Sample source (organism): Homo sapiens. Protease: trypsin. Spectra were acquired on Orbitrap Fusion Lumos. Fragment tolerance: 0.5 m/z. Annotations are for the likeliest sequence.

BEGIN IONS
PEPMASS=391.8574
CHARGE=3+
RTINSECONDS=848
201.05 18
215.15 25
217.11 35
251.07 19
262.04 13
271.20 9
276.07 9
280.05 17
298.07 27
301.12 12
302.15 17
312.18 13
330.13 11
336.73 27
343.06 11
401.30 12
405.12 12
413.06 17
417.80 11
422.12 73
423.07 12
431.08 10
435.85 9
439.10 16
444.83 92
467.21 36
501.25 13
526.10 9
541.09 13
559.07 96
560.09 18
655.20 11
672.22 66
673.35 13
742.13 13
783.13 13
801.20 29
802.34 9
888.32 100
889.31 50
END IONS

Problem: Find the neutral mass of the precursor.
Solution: From (m/z − 1.00728) × 3 we get 1172.550 Da.

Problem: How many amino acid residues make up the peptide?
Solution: Number of residues: 11.

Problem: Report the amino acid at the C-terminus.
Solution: K = lysine.

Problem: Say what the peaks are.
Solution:
y(2)	276.07
y(5)(2+)	280.05
y(6)(2+)	330.13
b(8)(2+) or b(4)	401.30
y(8)(2+)	435.85
y(4)	501.25
y(10)(2+)	559.07
b(8)	801.20
b(8)+i	802.34

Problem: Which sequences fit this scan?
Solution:
  GM(ox)VPNTGQPEK | 0.95